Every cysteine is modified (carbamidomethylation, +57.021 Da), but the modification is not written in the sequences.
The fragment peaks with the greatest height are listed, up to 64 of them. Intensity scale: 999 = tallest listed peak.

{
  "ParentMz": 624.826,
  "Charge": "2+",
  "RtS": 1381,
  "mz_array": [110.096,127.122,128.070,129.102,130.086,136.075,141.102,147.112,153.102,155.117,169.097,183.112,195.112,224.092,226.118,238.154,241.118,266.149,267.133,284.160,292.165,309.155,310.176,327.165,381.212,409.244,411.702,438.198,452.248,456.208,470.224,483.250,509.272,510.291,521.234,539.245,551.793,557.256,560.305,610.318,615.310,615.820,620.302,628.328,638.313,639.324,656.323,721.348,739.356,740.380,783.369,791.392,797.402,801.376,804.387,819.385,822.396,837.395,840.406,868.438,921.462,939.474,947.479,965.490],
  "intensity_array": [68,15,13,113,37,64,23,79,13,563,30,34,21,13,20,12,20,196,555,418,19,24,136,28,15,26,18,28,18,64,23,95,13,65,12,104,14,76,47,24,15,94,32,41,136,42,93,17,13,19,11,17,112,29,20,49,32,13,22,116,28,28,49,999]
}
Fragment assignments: y1 147.112, y2 310.176, y3 409.244, y4 510.291, y6 740.380, y7 797.402, y8 868.438, y9 965.490, y9++ 483.250, b2 284.160, b3 381.212, b4 452.248, b5 509.272, b6 610.318, b7 739.356, b8 840.406, b9 939.474, y1-H2O 129.102, y1-NH3 130.086, y2-H2O 292.165, y9-H2O 947.479, b2-H2O 266.149, b2-NH3 267.133, b7-H2O 721.348, b8-H2O 822.396, b8-H2O++ 411.702, b9-H2O 921.462, a1 128.070, p-H2O++ 615.820, int PA-CO 141.102, int PA 169.097, int PAG 226.118, int PAGT 327.165, int PAGTE 456.208, int PAGTET 557.256, Y immonium 136.075
Peptide call: [Delta:H(2)C(2)]-EKPAGTETVYK (0.85)
Mods: an acetaldehyde adduct on the N-terminus; Theoretical neutral mass: 1247.6398 Da; Bond coverage: 9 of 10; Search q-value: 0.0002; Measured neutral mass: 1247.637 Da

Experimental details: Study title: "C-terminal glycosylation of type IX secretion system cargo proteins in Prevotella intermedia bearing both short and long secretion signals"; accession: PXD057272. Sample organism: Prevotella intermedia ATCC 25611 = DSM 20706. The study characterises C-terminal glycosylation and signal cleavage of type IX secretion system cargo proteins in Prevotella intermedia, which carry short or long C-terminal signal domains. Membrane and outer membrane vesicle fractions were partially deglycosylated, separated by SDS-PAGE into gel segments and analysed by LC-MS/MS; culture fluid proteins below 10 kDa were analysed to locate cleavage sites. Experimental condition: strain: ATCC 25611; medium: brain-heart infusion and tryptic soy broth with hemin, vitamin K and cysteine; time: 24 h growth. The digest was prepared with trypsin. What were the spectra measured on? Orbitrap Fusion Lumos.